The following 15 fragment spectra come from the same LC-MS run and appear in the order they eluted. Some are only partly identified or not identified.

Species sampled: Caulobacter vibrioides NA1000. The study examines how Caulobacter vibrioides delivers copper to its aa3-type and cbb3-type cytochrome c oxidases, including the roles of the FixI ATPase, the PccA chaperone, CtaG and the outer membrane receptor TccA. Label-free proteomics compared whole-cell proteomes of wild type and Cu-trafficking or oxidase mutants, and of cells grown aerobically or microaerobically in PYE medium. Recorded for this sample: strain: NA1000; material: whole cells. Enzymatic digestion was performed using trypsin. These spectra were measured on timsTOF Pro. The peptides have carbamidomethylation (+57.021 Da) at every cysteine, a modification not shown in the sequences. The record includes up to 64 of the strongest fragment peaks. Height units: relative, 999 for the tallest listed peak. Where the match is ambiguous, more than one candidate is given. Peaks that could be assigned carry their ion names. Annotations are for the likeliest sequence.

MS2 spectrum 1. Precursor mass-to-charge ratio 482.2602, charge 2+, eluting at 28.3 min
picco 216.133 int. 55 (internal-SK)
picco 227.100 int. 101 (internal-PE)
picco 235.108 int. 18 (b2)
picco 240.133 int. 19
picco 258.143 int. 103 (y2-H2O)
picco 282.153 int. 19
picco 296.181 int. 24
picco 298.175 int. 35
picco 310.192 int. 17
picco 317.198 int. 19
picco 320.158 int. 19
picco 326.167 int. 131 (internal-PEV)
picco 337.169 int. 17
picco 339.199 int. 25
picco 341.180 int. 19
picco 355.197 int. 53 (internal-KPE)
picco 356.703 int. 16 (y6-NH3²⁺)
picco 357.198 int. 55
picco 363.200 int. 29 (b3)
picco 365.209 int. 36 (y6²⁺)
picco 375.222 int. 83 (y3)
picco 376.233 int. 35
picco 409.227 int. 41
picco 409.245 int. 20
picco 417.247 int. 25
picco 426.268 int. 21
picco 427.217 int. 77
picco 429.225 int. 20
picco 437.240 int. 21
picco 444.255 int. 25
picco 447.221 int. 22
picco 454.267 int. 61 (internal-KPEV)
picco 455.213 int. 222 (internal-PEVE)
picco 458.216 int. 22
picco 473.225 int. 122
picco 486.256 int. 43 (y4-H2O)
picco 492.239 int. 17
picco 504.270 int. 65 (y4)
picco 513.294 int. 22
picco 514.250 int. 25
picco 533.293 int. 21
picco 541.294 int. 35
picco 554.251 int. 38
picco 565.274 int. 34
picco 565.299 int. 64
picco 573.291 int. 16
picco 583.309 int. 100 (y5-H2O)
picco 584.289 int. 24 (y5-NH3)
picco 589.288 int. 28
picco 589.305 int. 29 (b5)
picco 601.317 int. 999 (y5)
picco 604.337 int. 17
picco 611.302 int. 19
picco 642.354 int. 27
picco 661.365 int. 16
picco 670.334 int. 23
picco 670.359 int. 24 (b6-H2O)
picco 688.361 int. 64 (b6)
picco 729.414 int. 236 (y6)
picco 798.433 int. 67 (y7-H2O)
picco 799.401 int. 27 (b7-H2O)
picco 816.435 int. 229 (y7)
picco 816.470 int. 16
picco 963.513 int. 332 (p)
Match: FSKPEVEK
P(correct): 99%
Other candidates: nothing close

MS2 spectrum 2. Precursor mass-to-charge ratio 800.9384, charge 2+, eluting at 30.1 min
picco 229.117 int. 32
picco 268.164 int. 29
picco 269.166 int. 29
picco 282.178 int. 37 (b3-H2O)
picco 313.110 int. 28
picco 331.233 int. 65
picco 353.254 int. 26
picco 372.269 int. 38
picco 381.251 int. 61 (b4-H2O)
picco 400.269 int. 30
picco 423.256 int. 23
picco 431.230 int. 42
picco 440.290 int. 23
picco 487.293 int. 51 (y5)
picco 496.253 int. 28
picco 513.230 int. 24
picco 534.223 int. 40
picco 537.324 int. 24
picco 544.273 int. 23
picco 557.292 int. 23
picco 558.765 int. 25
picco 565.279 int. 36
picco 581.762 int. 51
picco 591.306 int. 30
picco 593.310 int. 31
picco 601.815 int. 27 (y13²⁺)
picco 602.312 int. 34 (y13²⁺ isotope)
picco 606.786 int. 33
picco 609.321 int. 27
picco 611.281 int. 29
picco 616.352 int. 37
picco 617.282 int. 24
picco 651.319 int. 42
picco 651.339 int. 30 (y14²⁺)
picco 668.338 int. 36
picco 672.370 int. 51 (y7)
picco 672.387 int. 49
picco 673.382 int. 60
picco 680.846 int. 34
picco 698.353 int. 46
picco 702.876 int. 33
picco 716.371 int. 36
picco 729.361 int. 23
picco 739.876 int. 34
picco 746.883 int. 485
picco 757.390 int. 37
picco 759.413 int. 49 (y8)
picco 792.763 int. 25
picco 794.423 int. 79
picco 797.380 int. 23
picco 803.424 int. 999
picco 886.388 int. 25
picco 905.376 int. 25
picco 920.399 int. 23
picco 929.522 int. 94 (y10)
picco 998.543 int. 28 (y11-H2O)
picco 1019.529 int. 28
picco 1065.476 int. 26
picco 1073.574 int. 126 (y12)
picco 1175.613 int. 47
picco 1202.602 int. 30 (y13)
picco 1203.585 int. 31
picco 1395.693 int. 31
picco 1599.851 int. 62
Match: VVTVEGSGLSGQAGAIR
P(correct): 90%
Other candidates: nothing close

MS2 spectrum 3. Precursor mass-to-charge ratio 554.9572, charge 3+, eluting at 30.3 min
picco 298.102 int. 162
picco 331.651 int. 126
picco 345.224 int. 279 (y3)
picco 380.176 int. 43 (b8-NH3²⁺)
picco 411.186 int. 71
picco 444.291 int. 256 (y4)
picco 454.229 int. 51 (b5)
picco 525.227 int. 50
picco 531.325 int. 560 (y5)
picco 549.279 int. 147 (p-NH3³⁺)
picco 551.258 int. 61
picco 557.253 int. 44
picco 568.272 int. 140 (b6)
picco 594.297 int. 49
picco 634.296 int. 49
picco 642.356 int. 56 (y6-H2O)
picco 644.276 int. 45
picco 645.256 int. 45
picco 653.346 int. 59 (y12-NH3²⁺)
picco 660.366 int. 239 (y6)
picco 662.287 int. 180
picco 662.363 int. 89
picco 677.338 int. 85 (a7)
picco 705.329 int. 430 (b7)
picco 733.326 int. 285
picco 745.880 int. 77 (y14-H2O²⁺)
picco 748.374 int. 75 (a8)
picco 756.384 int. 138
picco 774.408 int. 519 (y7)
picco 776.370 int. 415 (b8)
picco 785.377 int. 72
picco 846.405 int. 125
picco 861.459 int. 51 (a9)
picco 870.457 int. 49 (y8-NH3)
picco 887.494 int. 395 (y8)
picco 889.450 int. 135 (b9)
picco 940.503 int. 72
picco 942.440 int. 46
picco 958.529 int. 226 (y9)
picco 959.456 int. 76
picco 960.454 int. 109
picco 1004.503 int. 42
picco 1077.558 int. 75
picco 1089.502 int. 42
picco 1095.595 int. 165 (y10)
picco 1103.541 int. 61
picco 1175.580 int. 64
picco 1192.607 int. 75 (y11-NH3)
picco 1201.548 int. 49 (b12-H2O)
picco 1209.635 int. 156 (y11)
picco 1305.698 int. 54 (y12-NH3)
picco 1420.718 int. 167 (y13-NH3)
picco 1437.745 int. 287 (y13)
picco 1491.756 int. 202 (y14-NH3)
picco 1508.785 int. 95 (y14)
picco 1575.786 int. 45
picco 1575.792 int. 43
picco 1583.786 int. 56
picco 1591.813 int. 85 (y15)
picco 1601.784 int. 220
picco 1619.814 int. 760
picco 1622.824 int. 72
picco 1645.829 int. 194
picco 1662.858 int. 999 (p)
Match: AT[Dehydrated]ADLNHALNESVAVR
P(correct): 50%
Other candidates: ATAD[Dehydrated]LNHALNESVAVR, probability 35%
The fragments leave the site open.

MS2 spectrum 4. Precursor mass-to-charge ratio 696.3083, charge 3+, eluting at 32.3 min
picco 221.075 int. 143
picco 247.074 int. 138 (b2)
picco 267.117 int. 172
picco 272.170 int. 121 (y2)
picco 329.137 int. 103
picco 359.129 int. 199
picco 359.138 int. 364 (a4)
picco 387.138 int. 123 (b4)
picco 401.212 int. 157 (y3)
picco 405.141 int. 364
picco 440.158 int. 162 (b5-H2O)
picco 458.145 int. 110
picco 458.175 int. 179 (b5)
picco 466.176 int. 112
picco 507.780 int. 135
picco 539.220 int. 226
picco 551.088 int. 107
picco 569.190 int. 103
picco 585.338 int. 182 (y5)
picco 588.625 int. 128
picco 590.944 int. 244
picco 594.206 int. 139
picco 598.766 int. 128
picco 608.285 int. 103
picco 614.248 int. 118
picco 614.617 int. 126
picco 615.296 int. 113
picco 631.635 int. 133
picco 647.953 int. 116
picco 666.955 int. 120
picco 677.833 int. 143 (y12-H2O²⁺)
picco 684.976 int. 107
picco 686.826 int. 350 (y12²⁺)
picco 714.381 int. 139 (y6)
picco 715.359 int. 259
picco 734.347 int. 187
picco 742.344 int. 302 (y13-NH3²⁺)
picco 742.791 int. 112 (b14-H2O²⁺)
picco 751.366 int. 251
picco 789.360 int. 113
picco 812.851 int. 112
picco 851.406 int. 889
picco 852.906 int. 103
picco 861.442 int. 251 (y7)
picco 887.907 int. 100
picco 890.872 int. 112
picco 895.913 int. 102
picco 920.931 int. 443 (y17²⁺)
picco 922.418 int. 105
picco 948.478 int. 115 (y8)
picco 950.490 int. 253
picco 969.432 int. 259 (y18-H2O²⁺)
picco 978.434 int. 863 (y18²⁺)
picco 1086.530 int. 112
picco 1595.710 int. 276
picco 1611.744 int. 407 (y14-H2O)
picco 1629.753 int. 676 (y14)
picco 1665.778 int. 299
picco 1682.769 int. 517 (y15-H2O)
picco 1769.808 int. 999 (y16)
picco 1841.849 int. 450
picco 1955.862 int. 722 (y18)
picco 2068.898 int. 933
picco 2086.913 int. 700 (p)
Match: MDAS[Dehydrated]AEQTDAHSFEALEPR
P(correct): 60%
Other candidates: MDASAE[Dehydrated]QTDAHSFEALEPR, probability 10%; MDASAEQT[Dehydrated]DAHSFEALEPR, probability 5%
The fragments leave the site open.

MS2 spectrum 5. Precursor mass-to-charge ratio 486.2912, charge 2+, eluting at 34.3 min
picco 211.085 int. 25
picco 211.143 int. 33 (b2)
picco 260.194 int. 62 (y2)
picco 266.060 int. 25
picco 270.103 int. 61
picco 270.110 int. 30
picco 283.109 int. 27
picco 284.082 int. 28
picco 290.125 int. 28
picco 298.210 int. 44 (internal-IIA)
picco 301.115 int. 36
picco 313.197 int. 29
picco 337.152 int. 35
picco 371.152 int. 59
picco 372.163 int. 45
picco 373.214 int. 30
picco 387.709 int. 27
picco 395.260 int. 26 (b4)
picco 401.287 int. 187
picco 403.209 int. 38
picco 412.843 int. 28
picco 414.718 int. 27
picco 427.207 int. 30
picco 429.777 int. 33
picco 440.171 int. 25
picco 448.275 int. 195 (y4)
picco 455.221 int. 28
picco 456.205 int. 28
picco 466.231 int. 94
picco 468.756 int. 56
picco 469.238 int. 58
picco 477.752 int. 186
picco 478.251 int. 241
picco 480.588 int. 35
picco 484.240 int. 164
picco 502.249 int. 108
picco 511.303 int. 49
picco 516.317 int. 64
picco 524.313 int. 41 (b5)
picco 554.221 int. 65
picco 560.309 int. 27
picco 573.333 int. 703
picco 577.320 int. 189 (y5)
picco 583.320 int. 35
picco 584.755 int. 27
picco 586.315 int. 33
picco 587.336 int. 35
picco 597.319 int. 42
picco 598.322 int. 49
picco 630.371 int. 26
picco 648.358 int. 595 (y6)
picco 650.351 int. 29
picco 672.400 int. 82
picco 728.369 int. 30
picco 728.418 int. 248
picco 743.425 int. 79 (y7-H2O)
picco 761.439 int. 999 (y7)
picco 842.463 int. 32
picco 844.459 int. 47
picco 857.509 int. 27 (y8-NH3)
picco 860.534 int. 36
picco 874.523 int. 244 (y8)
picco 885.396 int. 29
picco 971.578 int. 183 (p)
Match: PIIAESTLK
P(correct): 99%
Other candidates: nothing close

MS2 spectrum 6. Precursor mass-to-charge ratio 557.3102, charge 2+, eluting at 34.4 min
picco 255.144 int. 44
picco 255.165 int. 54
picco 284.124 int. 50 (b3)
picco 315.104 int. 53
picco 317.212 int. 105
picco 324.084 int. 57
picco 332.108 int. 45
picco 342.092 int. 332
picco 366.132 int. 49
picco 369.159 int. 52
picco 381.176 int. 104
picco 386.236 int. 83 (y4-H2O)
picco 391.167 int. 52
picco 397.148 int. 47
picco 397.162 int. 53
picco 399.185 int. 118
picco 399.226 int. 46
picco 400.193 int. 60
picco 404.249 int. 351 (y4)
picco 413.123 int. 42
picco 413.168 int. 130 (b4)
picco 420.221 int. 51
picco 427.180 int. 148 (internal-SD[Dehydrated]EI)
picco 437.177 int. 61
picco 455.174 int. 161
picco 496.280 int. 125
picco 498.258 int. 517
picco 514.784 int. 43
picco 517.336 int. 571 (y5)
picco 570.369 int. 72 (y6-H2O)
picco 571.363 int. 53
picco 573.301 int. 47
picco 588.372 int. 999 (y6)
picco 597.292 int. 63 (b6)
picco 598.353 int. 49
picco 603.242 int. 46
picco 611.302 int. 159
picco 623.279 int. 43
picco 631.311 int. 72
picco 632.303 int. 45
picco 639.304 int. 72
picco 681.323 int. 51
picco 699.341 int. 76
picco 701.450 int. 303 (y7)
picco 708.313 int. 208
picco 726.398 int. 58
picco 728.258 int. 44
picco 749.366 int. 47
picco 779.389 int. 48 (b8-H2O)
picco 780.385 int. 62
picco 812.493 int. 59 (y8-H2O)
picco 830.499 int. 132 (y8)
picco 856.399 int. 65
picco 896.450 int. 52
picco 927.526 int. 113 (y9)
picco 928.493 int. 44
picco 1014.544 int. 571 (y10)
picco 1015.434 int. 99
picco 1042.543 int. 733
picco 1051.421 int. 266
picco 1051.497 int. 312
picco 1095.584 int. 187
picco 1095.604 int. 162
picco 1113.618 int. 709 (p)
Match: VSD[Dehydrated]EIALSIGK
P(correct): 45%
Other candidates: VS[Dehydrated]DEIALSIGK, probability 45%
The fragments leave the site open.

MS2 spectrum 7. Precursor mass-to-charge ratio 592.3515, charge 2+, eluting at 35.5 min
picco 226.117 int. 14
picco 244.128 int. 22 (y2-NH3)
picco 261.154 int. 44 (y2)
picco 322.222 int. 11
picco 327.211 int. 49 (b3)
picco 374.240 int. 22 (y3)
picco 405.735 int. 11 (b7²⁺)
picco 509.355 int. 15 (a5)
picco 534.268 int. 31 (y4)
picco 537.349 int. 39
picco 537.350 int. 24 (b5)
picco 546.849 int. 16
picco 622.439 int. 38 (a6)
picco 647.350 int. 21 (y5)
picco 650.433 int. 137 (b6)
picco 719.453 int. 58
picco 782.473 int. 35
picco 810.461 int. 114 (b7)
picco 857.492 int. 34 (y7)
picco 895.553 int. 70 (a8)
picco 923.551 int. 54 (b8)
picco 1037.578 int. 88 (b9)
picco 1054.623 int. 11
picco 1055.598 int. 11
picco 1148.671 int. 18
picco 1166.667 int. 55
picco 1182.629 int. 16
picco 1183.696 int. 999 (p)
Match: GLRPILCINK
P(correct): 99%
Other candidates: nothing close

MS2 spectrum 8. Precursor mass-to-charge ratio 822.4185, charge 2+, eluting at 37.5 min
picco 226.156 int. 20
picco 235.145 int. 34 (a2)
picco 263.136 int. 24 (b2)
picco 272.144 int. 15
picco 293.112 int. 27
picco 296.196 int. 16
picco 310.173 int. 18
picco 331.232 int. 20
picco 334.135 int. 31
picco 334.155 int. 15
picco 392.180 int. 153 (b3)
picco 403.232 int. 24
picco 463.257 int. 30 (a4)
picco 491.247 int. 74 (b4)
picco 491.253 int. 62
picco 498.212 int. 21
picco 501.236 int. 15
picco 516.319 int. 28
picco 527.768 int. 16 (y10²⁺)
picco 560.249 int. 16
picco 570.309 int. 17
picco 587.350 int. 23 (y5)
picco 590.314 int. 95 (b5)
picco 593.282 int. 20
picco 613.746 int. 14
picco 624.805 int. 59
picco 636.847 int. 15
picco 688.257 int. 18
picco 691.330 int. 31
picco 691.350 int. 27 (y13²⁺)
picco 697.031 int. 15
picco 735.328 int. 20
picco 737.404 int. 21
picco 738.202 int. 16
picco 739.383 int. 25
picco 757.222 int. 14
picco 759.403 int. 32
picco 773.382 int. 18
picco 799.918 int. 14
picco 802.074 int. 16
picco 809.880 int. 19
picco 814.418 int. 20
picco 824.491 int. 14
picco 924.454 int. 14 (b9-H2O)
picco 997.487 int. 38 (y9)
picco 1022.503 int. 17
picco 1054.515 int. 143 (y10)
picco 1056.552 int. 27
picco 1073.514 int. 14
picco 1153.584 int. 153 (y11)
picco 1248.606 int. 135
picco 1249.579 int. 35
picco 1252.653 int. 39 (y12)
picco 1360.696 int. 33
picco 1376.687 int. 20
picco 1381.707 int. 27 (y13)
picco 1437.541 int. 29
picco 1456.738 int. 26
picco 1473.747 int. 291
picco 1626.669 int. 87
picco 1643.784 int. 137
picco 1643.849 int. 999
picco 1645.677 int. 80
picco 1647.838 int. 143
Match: VYEVVGDT[Dehydrated]PDLDIAR
P(correct): 20%
Other candidates: VYEVVGD[Dehydrated]TPDLDIAR, probability 10%; VYEVVGDTPD[Dehydrated]LDIAR, probability 10%
The fragments leave the site open.

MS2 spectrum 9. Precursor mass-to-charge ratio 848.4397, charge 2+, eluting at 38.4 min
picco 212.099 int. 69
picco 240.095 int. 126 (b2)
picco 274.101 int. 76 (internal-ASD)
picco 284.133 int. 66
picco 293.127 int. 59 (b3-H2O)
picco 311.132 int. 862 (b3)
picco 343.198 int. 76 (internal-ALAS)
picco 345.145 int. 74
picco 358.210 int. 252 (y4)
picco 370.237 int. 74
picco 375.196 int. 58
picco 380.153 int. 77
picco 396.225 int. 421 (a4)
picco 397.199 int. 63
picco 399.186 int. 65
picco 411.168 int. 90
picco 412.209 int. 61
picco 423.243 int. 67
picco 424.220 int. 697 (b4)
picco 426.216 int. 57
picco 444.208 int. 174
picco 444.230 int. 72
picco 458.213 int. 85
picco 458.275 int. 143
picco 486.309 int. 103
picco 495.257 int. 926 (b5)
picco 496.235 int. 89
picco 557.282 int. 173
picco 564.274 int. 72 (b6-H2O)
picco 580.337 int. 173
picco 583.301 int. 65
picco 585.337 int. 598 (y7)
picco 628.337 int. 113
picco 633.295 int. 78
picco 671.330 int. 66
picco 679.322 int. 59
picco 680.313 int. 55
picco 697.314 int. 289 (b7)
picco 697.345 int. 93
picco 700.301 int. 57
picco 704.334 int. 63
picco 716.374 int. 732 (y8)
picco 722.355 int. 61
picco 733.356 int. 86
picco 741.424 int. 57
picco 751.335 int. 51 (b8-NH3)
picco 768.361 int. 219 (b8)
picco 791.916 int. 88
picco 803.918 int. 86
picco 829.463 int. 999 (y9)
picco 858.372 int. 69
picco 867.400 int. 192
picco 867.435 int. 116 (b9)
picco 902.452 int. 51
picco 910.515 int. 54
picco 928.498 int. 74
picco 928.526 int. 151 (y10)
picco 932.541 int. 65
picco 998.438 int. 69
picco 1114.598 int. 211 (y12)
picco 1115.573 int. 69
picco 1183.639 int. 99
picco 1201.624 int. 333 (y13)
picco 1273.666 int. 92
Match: [Glu->pyro-Glu]-EQALASDAVLMGAVGGPK
P(correct): 35%
Other candidates: [Glu->pyro-Glu]-EQAIASDAVLMGAVGGPK, probability 35%
The I/L forms fit the peaks equally well.

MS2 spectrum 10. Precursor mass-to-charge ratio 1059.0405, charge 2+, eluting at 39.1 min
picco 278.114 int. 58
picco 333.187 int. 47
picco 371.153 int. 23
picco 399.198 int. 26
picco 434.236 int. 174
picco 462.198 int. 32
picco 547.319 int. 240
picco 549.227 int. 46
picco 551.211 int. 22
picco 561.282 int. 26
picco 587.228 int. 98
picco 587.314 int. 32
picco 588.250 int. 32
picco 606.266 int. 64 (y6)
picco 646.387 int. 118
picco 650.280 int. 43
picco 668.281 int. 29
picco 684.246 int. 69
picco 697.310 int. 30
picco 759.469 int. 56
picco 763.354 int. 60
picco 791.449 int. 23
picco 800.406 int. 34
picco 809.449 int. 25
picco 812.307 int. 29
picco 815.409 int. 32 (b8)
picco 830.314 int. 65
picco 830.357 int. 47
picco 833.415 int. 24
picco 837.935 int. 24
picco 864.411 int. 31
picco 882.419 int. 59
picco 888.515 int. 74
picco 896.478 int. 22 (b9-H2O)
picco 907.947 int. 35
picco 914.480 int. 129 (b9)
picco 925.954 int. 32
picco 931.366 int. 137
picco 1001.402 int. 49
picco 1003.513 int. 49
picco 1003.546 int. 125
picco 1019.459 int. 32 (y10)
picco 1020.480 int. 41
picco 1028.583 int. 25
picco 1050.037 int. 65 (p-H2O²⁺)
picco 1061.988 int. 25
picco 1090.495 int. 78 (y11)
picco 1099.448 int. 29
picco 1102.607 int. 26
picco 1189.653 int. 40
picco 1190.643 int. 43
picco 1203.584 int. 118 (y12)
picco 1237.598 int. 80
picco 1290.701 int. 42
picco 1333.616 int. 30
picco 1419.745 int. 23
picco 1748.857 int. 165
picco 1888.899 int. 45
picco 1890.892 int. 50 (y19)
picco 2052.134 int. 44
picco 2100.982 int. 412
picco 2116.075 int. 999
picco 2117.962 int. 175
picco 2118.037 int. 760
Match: IISESGLN[Deamidated]VIAANDLSDGAEK
P(correct): 70%
Other candidates: nothing close

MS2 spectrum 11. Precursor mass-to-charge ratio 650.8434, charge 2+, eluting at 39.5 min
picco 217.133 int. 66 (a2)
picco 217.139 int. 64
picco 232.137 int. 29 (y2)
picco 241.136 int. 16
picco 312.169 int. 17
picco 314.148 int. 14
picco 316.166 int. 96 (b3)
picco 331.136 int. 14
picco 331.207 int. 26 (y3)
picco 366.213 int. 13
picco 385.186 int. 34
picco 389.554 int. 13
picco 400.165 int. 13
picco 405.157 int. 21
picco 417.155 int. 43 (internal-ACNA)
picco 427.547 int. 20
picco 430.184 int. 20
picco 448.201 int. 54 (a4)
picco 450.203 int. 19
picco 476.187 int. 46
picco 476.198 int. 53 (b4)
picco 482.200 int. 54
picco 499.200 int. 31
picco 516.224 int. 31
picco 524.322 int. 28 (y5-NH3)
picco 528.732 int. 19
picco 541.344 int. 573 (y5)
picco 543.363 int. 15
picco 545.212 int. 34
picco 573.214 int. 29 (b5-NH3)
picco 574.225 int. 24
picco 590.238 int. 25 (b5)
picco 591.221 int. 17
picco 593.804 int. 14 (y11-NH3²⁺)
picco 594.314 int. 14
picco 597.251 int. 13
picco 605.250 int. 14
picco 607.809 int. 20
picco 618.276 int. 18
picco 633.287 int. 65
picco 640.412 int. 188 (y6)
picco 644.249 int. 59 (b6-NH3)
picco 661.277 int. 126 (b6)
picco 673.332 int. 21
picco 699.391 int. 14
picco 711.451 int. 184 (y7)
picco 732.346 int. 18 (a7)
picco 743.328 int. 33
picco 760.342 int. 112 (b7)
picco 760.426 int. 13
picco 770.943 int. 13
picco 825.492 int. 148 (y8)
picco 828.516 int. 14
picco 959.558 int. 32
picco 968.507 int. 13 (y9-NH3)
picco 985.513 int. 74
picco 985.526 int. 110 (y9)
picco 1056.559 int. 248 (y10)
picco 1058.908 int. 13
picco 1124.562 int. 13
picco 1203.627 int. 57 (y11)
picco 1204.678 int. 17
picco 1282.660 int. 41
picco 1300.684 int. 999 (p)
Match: PFACNAVPLVGR
P(correct): 99%
Other candidates: nothing close

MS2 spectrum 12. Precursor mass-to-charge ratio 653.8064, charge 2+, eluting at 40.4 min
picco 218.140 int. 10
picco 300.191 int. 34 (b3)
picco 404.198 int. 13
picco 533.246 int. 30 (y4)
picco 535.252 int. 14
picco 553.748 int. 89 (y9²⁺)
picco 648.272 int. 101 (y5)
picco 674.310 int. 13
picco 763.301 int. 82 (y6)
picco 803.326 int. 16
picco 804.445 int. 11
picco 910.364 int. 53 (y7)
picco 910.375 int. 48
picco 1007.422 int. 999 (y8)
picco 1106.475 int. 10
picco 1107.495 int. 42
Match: SLVPFDDRDGW
P(correct): 99%
Other candidates: nothing close

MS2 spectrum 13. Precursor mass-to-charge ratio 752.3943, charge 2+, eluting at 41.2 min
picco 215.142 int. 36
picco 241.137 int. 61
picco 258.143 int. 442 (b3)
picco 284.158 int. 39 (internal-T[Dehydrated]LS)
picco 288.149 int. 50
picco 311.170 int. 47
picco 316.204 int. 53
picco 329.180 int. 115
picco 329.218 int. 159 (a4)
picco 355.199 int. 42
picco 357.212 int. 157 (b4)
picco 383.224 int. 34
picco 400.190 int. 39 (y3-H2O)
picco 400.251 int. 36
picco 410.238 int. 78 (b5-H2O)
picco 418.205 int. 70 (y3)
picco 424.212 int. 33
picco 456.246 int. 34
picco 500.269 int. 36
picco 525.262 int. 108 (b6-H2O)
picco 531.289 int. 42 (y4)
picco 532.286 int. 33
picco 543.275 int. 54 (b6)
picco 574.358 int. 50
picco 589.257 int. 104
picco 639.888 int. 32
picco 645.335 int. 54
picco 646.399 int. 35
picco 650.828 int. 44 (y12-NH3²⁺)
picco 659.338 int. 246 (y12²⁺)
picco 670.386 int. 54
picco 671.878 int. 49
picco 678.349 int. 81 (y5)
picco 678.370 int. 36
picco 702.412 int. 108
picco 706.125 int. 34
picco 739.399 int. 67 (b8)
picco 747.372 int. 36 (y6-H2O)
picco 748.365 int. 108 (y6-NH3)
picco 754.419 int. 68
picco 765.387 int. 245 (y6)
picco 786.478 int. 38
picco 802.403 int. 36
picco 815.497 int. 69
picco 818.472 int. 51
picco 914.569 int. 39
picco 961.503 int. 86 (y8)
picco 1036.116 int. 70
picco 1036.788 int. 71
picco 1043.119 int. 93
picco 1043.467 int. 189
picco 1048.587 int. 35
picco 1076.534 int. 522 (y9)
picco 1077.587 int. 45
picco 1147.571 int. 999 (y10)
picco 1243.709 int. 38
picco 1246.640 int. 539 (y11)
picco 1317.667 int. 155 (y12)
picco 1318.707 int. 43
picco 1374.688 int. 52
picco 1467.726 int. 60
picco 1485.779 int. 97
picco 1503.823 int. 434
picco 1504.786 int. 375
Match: SVAVADT[Dehydrated]LSFLNER
P(correct): 85%
Other candidates: nothing close

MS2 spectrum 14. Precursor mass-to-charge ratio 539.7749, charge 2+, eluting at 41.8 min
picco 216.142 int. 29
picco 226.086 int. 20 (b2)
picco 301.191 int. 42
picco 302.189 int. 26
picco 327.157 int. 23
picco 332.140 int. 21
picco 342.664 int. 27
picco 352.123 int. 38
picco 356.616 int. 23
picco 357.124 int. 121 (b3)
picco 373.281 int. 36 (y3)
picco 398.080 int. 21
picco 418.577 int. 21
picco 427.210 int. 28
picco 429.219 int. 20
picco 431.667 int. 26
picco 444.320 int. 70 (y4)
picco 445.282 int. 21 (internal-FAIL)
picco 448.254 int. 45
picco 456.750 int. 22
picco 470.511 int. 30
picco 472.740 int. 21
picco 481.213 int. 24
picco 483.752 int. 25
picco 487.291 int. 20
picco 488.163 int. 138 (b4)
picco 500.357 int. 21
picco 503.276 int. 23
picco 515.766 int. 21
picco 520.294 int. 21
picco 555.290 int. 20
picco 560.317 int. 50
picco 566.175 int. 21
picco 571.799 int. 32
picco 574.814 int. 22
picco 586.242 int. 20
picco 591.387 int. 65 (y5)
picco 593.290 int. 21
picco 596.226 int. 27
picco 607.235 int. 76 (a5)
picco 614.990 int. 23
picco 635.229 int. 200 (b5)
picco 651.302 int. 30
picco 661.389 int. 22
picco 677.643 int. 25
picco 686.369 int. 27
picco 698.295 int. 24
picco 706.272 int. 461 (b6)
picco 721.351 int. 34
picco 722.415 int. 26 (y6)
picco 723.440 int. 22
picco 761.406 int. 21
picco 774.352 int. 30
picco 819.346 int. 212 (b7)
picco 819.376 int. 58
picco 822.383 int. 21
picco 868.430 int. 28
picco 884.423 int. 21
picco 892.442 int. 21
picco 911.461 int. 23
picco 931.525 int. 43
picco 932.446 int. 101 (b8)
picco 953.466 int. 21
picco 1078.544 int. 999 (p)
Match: QD[Dehydrated]MMFAILK
P(correct): 80%
Other candidates: nothing close

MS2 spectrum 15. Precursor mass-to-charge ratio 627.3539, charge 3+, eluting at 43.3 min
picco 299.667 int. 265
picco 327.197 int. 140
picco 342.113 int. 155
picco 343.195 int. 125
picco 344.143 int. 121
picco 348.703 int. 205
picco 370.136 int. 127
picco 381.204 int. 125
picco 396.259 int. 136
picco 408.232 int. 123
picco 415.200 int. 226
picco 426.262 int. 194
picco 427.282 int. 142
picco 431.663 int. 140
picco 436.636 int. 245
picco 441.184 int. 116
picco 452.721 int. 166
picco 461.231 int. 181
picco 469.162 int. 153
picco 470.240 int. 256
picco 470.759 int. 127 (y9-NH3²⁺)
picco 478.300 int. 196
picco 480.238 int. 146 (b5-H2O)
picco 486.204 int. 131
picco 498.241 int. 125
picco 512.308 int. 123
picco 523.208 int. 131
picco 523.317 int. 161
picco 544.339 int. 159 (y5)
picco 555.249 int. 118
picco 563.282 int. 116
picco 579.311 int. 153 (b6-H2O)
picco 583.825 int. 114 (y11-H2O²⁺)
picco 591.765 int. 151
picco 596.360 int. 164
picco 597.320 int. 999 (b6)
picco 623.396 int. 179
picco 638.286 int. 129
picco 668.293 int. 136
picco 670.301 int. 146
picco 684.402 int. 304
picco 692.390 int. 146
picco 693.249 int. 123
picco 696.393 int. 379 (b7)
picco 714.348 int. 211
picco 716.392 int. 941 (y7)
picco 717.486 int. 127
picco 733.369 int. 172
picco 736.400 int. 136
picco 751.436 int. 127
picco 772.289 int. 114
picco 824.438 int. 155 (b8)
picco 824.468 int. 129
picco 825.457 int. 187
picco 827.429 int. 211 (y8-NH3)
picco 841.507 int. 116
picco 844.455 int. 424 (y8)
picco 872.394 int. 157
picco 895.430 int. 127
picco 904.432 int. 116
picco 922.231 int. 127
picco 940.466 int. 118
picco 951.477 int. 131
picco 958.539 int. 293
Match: TAEPVVVQVLQGDNAVLK
P(correct): 90%
Other candidates: nothing close